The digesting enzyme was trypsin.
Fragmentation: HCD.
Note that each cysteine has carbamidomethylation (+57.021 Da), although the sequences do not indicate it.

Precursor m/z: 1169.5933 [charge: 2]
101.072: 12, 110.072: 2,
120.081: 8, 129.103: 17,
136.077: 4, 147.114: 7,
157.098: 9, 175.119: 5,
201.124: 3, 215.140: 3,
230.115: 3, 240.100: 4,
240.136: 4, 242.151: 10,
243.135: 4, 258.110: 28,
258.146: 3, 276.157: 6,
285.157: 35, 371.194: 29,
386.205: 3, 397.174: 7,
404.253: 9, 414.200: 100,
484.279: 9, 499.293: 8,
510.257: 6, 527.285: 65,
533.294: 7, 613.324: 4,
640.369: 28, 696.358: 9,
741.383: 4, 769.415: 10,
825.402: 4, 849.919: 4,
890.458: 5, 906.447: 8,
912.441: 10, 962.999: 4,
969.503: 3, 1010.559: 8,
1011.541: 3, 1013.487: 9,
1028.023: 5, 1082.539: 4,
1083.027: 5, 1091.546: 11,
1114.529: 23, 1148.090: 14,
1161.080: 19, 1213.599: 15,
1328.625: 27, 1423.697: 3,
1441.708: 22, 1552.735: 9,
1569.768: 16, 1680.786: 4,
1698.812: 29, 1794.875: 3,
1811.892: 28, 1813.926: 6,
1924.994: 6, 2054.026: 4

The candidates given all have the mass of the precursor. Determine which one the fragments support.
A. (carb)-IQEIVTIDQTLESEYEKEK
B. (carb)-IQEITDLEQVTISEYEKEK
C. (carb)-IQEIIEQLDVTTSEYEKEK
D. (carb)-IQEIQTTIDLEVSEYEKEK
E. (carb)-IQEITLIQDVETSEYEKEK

C
Counting the matched b and y ions gives 17 for A, 18 for B, 28 for C, 18 for D and 18 for E.

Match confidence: very strong
Labelled peaks:
101.07	imm(Q)
129.10	a1
136.08	imm(Y)
147.11	y1
157.10	b1
201.12	int. VT
215.14	int. EI-CO
230.12	int. QE-CO
240.10	int. QE-H2O
242.15	int. QL
243.14	int. EI
258.11	int. QE
258.15	y2-H2O
276.16	y2
285.16	b2
371.19	int. QEI
386.21	a3
397.17	b3-NH3
404.25	y3
414.20	b3
484.28	int. QEII
499.29	a4
510.26	b4-NH3
527.29	b4
533.29	y4
640.37	b5
696.36	y5
769.42	b6
825.40	y6
849.92	y14^2+
906.45	y15^2+
912.44	y7
963.00	y16^2+
1010.56	b8
1013.49	y8
1082.54	y18-H2O^2+
1083.03	y18-NH3^2+
1091.55	y18^2+
1114.53	y9
1161.08	precursor-NH3^2+
1213.60	y10
1328.63	y11
1423.70	y12-H2O
1441.71	y12
1552.74	y13-NH3
1569.77	y13
1698.81	y14
1794.88	y15-NH3
1811.89	y15
1924.99	y16
2054.03	y17